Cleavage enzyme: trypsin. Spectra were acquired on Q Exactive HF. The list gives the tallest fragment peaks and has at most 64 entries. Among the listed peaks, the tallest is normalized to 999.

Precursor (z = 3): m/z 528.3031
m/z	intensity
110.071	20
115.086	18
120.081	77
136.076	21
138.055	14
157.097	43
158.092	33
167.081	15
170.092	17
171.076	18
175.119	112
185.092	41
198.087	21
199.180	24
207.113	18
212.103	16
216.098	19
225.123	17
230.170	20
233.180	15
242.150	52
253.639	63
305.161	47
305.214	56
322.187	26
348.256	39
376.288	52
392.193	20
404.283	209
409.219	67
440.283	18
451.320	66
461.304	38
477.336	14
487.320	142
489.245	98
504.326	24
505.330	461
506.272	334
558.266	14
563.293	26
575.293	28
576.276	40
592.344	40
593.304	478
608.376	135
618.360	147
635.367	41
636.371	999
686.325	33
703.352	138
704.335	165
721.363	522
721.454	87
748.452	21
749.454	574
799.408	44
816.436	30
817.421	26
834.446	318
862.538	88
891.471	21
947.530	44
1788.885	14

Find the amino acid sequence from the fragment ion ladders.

The neutral mass calculated from the precursor m/z 528.3031 and charge 3+ is 1581.887 Da.

y ladder from the C-terminus, baseline water + proton = 19.018:
y1 175.119: +156.101 = R
y2 322.187: +147.068 = F
y3 409.219: +87.032 = S
y4 506.272: +97.053 = P
y5 593.304: +87.032 = S
y6 721.363: +128.059 = Q
y7 834.446: +113.083 = L/I
y8 947.530: +113.084 = L/I
Gap from the last y ion to MH+: 635.36 = residues left unassigned

b ladder, starting at 1.007 for a proton, read from the N-terminus:
b1 404.283: +403.276 = V with the terminal +304.21
b2 505.330: +101.047 = T
b3 636.371: +131.041 = M
b4 749.454: +113.083 = L/I
b5 862.538: +113.084 = L/I

Record: peptide [TMTpro]-VTMILQSPSFR, matched; mass 1581.887 Da, calculated. The masses do not tell L from I, so that choice is not read from the ladders.

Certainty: 99%
Matched peaks: 120.081 = imm. F, 157.097 = int SP-CO, 158.092 = y1-NH3, 167.081 = int SP-H2O, 175.119 = y1, 185.092 = int SP, 198.087 = int QS-H2O, 216.098 = int QS, 242.150 = int LQ, 253.639 = y4²⁺, 305.161 = y2-NH3, 305.214 = cleaved tag, 322.187 = y2, 376.288 = a1, 392.193 = y3-NH3, 404.283 = b1, 409.219 = y3, 477.336 = a2, 487.320 = b2-H2O, 489.245 = y4-NH3, 505.330 = b2, 506.272 = y4, 575.293 = y5-H2O, 576.276 = y5-NH3, 593.304 = y5, 608.376 = a3, 618.360 = b3-H2O, 636.371 = b3, 703.352 = y6-H2O, 704.335 = y6-NH3, 721.363 = y6, 721.454 = a4, 749.454 = b4, 816.436 = y7-H2O, 817.421 = y7-NH3, 834.446 = y7, 862.538 = b5, 947.530 = y8